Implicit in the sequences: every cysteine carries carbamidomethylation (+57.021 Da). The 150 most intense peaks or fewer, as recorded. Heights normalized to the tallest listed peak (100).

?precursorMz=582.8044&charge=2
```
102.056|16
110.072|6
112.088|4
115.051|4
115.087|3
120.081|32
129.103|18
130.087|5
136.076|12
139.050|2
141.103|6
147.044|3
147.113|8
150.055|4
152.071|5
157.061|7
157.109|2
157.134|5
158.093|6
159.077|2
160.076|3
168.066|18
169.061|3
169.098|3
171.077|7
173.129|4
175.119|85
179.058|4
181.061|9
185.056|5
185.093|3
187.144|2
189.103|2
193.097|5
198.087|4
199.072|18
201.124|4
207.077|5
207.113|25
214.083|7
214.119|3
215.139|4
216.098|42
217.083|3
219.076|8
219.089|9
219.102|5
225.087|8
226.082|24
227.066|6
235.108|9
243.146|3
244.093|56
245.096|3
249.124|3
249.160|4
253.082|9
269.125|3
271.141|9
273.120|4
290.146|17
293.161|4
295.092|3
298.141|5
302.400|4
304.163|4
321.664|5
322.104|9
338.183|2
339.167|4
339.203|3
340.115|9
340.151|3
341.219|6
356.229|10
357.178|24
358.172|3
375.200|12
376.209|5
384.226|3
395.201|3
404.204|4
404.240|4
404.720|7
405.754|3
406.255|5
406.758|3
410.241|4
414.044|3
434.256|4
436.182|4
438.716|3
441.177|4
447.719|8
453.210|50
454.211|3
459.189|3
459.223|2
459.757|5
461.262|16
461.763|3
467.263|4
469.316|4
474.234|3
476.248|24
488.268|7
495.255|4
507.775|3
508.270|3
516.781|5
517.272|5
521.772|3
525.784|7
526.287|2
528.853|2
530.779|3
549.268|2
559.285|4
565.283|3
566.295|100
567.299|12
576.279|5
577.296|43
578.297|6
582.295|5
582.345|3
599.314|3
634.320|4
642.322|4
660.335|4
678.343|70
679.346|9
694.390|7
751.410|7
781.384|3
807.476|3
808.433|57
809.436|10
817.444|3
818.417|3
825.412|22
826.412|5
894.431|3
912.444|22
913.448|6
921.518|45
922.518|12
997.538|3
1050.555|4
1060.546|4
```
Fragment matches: 175.12 = y_1 +R | 290.15 = y_2 +D | 453.21 = y_3 +Y | 566.30 = y_4 +I | 808.43 = y_5 +K[GG] | 404.72 = y_5^2 | 921.52 = y_6 +L | 461.26 = y_6^2 | 1050.56 = y_7 +E | 525.78 = y_7^2 | 244.09 = b_2 +NE | 357.18 = b_3 +L | 599.31 = b_4 +K[GG] | 157.11 = y_1-18 | 158.09 = y_1-17 | 273.12 = y_2-17 | 436.18 = y_3-17 | 549.27 = y_4-17 | 516.78 = y_7-18^2 | 517.27 = y_7-17^2 | 226.08 = b_2-18 | 227.07 = b_2-17 | 339.17 = b_3-18 | 340.15 = b_3-17 | 694.39 = b_5-18 | 216.10 = a_2 | 356.23 = LK[GG] internal | 469.32 = LK[GG]I internal | 634.32 = K[GG]IYD internal | 102.06 = immonium E | 112.09 = immonium R-17 | 136.08 = immonium Y | 245.10 = b_2+i | 454.21 = y_3+i | 461.76 = y_6^2+i | 526.29 = y_7^2+i | 567.30 = y_4+i | 809.44 = y_5+i | 922.52 = y_6+i
Peptide call: NELK[GG]IYDR
Match confidence: firm
Competing matches: none
Modified residues: a diglycine remnant of ubiquitin on K4
Molecular formula: C50H81N15O17
Calculated monoisotopic mass: 1163.5935 Da
Intensity explained: 48%
Backbone bonds with an ion: 7 of 7
Source protein: Midasin (MDN1, Q9NU22)
Protein positions: 1684-1691
Neutral mass: 1163.594 Da
Residues the ladder does not order: none

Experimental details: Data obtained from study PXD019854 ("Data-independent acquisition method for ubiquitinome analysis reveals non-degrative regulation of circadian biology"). Sample origin: Homo sapiens. Recorded for this sample: strain: U2OS; material: cells; treatment: MG132 (proteasome inhibitor); dose: 10 µM; time: 4 h; medium: DMEM with 10% fetal bovine serum; extract: diGly (K-ε-GG) antibody enrichment; fraction: pool P2. The proteins had been digested by trypsin. Instrument: Q Exactive (fragmentation by HCD).